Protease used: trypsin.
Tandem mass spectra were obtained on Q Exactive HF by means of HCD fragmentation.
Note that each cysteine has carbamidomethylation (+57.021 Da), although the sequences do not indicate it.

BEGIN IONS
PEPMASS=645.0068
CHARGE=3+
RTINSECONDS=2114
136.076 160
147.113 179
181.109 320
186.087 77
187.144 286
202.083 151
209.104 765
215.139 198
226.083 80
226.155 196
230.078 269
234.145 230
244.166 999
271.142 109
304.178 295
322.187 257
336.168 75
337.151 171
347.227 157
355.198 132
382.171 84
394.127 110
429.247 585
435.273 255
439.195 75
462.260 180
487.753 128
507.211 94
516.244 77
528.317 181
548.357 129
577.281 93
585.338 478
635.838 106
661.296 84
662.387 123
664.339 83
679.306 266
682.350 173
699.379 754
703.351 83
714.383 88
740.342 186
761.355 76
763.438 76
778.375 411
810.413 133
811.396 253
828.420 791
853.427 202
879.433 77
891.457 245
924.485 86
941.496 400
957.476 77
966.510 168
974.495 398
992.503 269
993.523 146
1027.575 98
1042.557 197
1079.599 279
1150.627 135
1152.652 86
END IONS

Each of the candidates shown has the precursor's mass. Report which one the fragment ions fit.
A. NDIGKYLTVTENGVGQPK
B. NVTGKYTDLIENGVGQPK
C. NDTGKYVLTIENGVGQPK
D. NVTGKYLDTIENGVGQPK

NDTGKYVLTIENGVGQPK, option C.

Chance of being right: 0.99
Labelled peaks: y2 at 244.166 | y8 at 828.420 | y7 at 699.379 | y4 at 429.247 | y6 at 585.338 | b7 at 778.375 | y9 at 941.496 | b9-H2O at 974.495 | LT-CO internal at 187.144 | b9 at 992.503 | b2 at 230.078 | b6 at 679.306 | y8-NH3 at 811.396 | b8 at 891.457 | LT internal at 215.139 | y10 at 1042.557 | y2-H2O at 226.155 | y5 at 528.317 | y1 at 147.113 | y7-NH3 at 682.350 | imm Y at 136.076 | a2 at 202.083 | y8-H2O at 810.413 | y3-NH3 at 355.198 | b9-H2O^2 at 487.753 | NGV internal at 271.142 | y9-NH3 at 924.485 | b6-H2O at 661.296 | b13^2 at 703.351 | b5 at 516.244 | GQ internal at 186.087 | b7-NH3 at 761.355